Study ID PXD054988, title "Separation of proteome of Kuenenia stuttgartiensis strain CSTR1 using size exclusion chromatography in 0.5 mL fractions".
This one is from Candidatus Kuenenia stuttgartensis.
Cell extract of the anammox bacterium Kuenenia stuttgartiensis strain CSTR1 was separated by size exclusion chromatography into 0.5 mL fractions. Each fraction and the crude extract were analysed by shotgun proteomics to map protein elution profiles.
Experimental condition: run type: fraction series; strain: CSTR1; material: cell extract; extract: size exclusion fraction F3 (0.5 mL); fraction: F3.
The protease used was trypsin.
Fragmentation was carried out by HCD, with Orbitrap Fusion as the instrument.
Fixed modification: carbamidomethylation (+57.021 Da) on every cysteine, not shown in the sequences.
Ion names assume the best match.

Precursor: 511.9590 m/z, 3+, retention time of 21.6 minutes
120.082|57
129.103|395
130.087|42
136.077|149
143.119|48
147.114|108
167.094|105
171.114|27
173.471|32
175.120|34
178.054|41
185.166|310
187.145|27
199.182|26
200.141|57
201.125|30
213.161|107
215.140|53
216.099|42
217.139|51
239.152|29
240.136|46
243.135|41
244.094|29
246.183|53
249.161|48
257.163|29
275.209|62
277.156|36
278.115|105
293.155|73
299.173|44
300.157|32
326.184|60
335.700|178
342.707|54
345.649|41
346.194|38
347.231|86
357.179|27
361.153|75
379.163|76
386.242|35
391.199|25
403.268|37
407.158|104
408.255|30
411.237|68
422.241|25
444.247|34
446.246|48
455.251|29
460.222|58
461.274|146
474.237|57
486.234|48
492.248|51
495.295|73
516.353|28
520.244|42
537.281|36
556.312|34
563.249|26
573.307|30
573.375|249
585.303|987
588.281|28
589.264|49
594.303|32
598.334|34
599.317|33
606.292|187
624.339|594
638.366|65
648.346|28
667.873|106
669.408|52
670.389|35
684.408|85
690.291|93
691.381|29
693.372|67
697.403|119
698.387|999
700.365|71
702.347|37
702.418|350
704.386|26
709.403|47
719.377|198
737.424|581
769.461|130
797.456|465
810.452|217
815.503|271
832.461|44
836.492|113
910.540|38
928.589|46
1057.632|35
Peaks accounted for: 147.11 -> y1 | 275.21 -> y2 | 403.27 -> y3 | 516.35 -> y4 | 573.38 -> y5 | 702.42 -> y6 | 815.50 -> y7 | 408.26 -> y7^2 | 928.59 -> y8 | 1057.63 -> y9 | 667.87 -> y11^2 | 200.14 -> b2 | 606.29 -> b5 | 719.38 -> b6 | 832.46 -> b7 | 129.10 -> y1-H2O | 130.09 -> y1-NH3 | 386.24 -> y3-NH3 | 684.41 -> y6-H2O | 342.71 -> y6-H2O^2 | 460.22 -> b4-NH3 | 588.28 -> b5-H2O | 589.26 -> b5-NH3 | 702.35 -> b6-NH3 | 691.38 -> a6 | 299.17 -> GLQ internal | 300.16 -> IEG internal | 357.18 -> NEI internal | 407.16 -> YNE internal | 520.24 -> YNEI internal | 136.08 -> Imm-Y
Proposed peptides:
  AKYNEIIEGLQKK - 0.99
Theoretical neutral mass: 1532.8562 Da
Precursor error: -0.7 ppm
Matched intensity: 28%
Bond coverage: 10 of 12
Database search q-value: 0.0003
Neutral mass: 1532.855 Da
Stretches of unproven order: A1-K2, Y3-N4